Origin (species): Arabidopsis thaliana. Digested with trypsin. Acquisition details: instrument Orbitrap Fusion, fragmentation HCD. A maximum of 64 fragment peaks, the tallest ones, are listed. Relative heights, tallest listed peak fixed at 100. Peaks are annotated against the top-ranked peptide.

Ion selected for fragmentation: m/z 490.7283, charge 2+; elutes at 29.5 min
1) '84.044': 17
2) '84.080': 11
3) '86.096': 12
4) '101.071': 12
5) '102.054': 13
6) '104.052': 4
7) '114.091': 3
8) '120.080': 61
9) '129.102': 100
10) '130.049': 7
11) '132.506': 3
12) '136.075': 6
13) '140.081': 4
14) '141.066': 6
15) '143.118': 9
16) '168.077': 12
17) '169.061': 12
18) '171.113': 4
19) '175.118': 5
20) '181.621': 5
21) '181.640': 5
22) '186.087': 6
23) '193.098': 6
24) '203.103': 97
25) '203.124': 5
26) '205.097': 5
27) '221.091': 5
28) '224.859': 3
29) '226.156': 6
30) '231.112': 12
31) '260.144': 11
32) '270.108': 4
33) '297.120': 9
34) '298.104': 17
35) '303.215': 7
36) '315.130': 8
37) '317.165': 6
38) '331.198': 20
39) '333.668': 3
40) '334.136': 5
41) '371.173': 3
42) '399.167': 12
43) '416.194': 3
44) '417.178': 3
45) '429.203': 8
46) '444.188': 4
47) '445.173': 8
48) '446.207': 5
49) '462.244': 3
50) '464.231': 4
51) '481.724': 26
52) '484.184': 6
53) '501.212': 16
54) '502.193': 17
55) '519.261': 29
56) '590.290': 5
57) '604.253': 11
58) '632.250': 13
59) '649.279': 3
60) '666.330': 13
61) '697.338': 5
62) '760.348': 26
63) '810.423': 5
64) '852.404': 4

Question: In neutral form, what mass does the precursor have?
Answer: Applying (m/z − 1.00728) × 2 yields 979.442 Da.

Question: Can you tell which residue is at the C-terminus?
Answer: S, serine.

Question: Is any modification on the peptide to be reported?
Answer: Modifications to report: none.

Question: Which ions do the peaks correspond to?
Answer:
immonium E-H2O 84.04
immonium K-NH3 84.08
a1 101.07
immonium E 102.05
immonium M 104.05
immonium F 120.08
b2-H2O 168.08
b2-NH3 169.06
b2 186.09
y2 203.10
int(FG) 205.10
int(KP) 226.16
int(MK) 260.14
b3-H2O 297.12
b3-NH3 298.10
b3 315.13
int(GMK) 317.17
y3 331.20
y6++ 333.67
b8-H2O++ 429.20
b4-H2O 444.19
b4-NH3 445.17
y4 462.24
int(FGMK) 464.23
precursor-H2O++ 481.72
b5-H2O 501.21
b5-NH3 502.19
y5 519.26
b6-H2O 632.25
y6 666.33
b7-H2O 760.35
y8 852.40

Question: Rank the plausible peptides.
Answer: QGEFGMKPS
Conf.: 0.99

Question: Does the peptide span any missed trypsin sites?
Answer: Zero.